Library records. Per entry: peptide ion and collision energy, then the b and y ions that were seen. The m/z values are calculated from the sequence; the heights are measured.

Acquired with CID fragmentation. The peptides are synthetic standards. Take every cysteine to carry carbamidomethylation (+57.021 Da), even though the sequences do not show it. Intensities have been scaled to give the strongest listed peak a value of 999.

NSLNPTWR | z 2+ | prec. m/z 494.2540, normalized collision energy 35
175.119 30 y1
202.082 178 b2
280.153 17 y4(2+)
315.166 396 b3
337.174 12 y5(2+)
361.198 35 y2
393.716 55 y6(2+)
429.209 511 b4
437.233 76 y7(2+)
462.246 49 y3
526.262 10 b5
559.299 999 y4
627.310 20 b6
673.342 883 y5
786.426 400 y6
813.389 30 b7
873.458 10 y7

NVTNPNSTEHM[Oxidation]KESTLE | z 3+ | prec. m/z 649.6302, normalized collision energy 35
214.119 61 b2
261.145 2 y2
315.166 14 b3
353.685 1 y6(2+)
362.192 1 y3
427.202 1 y7(2+)
429.209 14 b4
449.224 2 y4
495.732 5 y8(2+)
526.262 2 b5
547.747 3 b10(2+)
560.253 4 y9(2+)
610.777 8 y10(2+)
621.264 6 b11(2+)
640.305 13 b6
654.293 2 y11(2+)
685.312 7 b12(2+)
706.362 3 y6
711.314 6 y12(2+)
727.337 5 b7
749.833 1 b13(2+)
759.841 348 y13(2+)
816.862 159 y14(2+)
828.385 2 b8
843.873 3 b15(2+)
853.397 3 y7
867.386 999 y15(2+)
900.415 47 b16(2+)
916.920 10 y16(2+)
957.427 1 b9
990.456 2 y8
1094.486 1 b10
1119.499 1 y9
1220.546 1 y10
1307.578 1 y11
1369.616 1 b12
1518.674 1 y13

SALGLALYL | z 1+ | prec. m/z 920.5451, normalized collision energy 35
272.160 3 b3
295.165 2 y2
329.182 5 b4
408.249 2 y3
442.266 24 b5
479.286 12 y4
513.303 133 b6
592.370 15 y5
626.387 344 b7
649.392 22 y6
762.476 57 y7
789.451 999 b8
833.513 3 y8

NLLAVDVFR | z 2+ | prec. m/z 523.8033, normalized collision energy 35
175.119 11 y1
228.134 295 b2
268.645 1 y4(2+)
318.179 1 y5(2+)
322.187 62 y2
341.218 573 b3
353.698 2 y6(2+)
412.255 289 b4
421.256 43 y3
466.782 27 y8(2+)
511.324 116 b5
536.283 260 y4
626.351 29 b6
635.351 541 y5
706.388 999 y6
725.419 36 b7
819.472 858 y7
872.488 19 b8
932.556 2 y8

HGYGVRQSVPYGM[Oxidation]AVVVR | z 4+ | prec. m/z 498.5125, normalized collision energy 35
175.119 42 y1
187.132 13 y3(2+)
195.088 15 b2
208.090 5 b4(2+)
224.119 8 b6(3+)
236.666 66 y4(2+)
272.184 82 y5(2+)
274.187 72 y2
328.839 8 b9(3+)
335.675 15 b6(2+)
345.702 152 y6(2+)
361.189 47 b10(3+)
373.256 485 y3
374.213 241 y7(2+)
415.172 29 b4
434.551 189 b12(3+)
443.220 45 b8(2+)
455.744 36 y8(2+)
472.324 405 y4
483.563 999 b13(3+)
492.754 363 b9(2+)
493.270 45 y13(3+)
504.271 24 y9(2+)
507.242 299 b14(3+)
514.241 23 b5
526.292 37 y14(3+)
540.265 504 b15(3+)
543.361 361 y5
545.300 35 y15(3+)
573.287 90 b16(3+)
597.321 28 y11(2+)
606.310 57 b17(3+)
618.661 26 y17(3+)
622.812 293 b11(2+)
651.323 463 b12(2+)
661.350 96 y12(2+)
670.342 112 b6
690.397 75 y6
724.841 335 b13(2+)
739.401 11 y13(2+)
747.418 52 y7
760.359 379 b14(2+)
798.401 2 b7
809.893 23 b15(2+)
817.446 4 y15(2+)
859.428 11 b16(2+)
910.482 11 y8
984.501 9 b9
1007.534 5 y9
1106.603 1 y10

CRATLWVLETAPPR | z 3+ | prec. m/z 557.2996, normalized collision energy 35
159.073 9 b2(2+)
175.119 29 y1
185.116 22 y3(2+)
220.634 3 y4(2+)
245.116 21 b4(2+)
271.158 14 y5(2+)
272.172 23 y2
301.658 4 b5(2+)
317.139 19 b2
335.680 18 y6(2+)
369.224 943 y3
388.176 14 b3
392.222 101 y7(2+)
394.697 33 b6(2+)
440.262 237 y4
441.756 61 y8(2+)
444.231 222 b7(2+)
489.224 14 b4
500.773 287 b8(2+)
534.795 150 y9(2+)
541.309 213 y5
565.295 102 b9(2+)
591.338 29 y10(2+)
602.308 49 b5
615.819 366 b10(2+)
651.337 999 b11(2+)
670.352 196 y6
677.380 33 y12(2+)
699.864 30 b12(2+)
755.430 23 y13(2+)
783.436 70 y7
788.387 66 b6
882.504 8 y8
887.456 104 b7
1000.540 68 b8
1068.584 2 y9
1129.582 4 b9

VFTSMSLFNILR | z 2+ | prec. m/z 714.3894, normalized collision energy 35
247.144 100 b2
288.203 183 y2
348.192 90 b3
388.245 13 y6(2+)
401.287 146 y3
435.224 32 b4
497.281 51 y8(2+)
515.330 559 y4
566.264 231 b5
591.321 296 y10(2+)
653.296 117 b6
662.398 999 y5
664.855 137 y11(2+)
766.380 211 b7
775.482 314 y6
862.515 972 y7
913.449 137 b8
993.555 297 y8
1027.492 89 b9
1080.587 255 y9
1140.576 218 b10
1181.635 381 y10
1253.660 562 b11
1328.703 5 y11

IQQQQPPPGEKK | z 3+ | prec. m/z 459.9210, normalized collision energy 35
138.108 2 y2(2+)
147.113 23 y1
231.140 3 y4(2+)
242.150 398 b2
275.208 131 y2
279.666 7 y5(2+)
328.192 37 y6(2+)
370.208 98 b3
376.719 999 y7(2+)
404.250 6 y3
440.748 36 y8(2+)
461.272 1 y4
498.267 117 b4
504.777 113 y9(2+)
558.325 233 y5
568.807 997 y10(2+)
626.326 487 b5
632.836 339 y11(2+)
655.377 253 y6
723.378 32 b6
752.430 390 y7
820.431 7 b7
880.489 10 y8
974.505 2 b9
1008.547 1 y9
1103.548 2 b10

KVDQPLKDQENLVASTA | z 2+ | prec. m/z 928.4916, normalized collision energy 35
278.135 4 y3
343.198 185 b3
349.172 14 y4
448.240 41 y5
471.256 133 b4
526.790 22 b9(2+)
561.324 24 y6
568.309 34 b5
588.299 5 y11(2+)
591.312 17 b10(2+)
648.333 48 b11(2+)
675.367 32 y7
681.393 284 b6
693.367 21 y13(2+)
704.875 172 b12(2+)
754.409 999 b13(2+)
757.396 21 y14(2+)
789.928 948 b14(2+)
804.410 29 y8
809.488 247 b7
833.444 624 b15(2+)
864.444 70 y16(2+)
883.968 831 b16(2+)
924.515 3 b8
932.468 3 y9
1047.495 31 y10
1052.573 86 b9
1175.590 104 y11
1181.616 158 b10
1288.674 11 y12
1295.659 69 b11
1385.727 240 y13
1408.743 202 b12
1507.812 151 b13
1513.786 104 y14
1578.849 31 b14
1628.813 30 y15
1665.881 1 b15
1727.881 10 y16

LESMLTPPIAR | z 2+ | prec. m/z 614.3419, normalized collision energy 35
175.119 20 y1
243.134 83 b2
246.156 25 y2
277.176 9 y5(2+)
330.166 51 b3
359.240 11 y3
384.242 26 y7(2+)
449.763 4 y8(2+)
456.293 33 y4
461.206 52 b4
493.279 67 y9(2+)
553.346 999 y5
557.800 50 y10(2+)
574.291 309 b5
654.393 776 y6
675.338 365 b6
767.477 264 y7
772.391 9 b7
869.444 8 b8
898.518 62 y8
982.528 36 b9
985.550 230 y9
1053.565 16 b10

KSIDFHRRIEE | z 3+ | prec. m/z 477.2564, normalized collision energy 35
148.060 4 y1
216.134 3 b2
222.626 1 b4(2+)
277.103 1 y2
296.160 1 b5(2+)
329.218 2 b3
351.698 1 y5(2+)
364.690 1 b6(2+)
390.187 3 y3
420.228 13 y6(2+)
444.245 65 b4
493.762 435 y7(2+)
520.791 3 b8(2+)
546.288 4 y4
551.275 50 y8(2+)
591.314 4 b5
607.817 156 y9(2+)
651.333 999 y10(2+)
702.389 1 y5
728.373 1 b6
839.448 1 y6
884.474 1 b7

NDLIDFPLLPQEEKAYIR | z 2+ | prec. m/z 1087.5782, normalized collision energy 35
343.161 46 b3
451.266 17 y3
456.245 18 b4
522.303 26 y4
567.301 25 y9(2+)
571.272 30 b5
623.843 12 y10(2+)
650.398 46 y5
680.385 7 y11(2+)
718.341 59 b6
728.912 94 y12(2+)
779.441 58 y6
802.446 595 y13(2+)
815.393 14 b7
859.959 101 y14(2+)
862.449 2 b15(2+)
908.484 24 y7
916.501 34 y15(2+)
928.477 45 b8
973.043 260 y16(2+)
1000.522 6 b17(2+)
1030.557 12 y17(2+)
1036.542 15 y8
1041.562 136 b9
1133.595 999 y9
1138.614 4 b10
1246.679 140 y10
1266.673 5 b11
1359.763 46 y11
1395.715 8 b12
1456.816 711 y12
1524.758 7 b13
1603.884 117 y13
1652.853 5 b14
1718.911 108 y14
1723.890 14 b15
1831.995 15 y15
1886.953 11 b16
1945.079 1 y16